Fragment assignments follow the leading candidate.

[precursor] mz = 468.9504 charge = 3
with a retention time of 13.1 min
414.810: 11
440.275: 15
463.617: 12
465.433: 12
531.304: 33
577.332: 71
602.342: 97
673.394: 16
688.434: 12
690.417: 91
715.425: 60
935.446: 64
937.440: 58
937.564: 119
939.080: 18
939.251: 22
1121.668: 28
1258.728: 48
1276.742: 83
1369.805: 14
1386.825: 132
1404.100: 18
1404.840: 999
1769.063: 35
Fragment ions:
440.275 → y3
577.332 → y4
690.417 → y5
531.304 → b4
602.342 → b5
715.425 → b6
1121.668 → b9
1258.728 → b10
673.394 → y5-NH3
1404.840 → prec
Candidate sequences:
#1 RLFNAIIHRHK - 99%
Modified residues: none
Monoisotopic mass: 1403.8262 Da
Bond coverage: 7 of 10
Protein: Plectin (PLEC, Q15149)
Residues: 328-338
Organism: Homo sapiens
Residues whose order the peaks leave open: R1-N4

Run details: Source organism: Homo sapiens. Islets lysed by bead beating in IGEPAL buffer; HLA-I complexes immunoprecipitated with W6/32 beads, peptides acid-eluted, 5 kDa filtered, C18 cleaned; nanoElute Aurora C18 60 min gradient on timsTOF SCP, DDA-PASEF. Sample conditions: material: pancreatic islets; clinical group: non-diabetic donor; treatment: none (untreated); extract: HLA class I-bound peptides (W6/32 immunoprecipitation). These peptides were analyzed without prior protease digestion. Mass spectrometer: timsTOF SCP.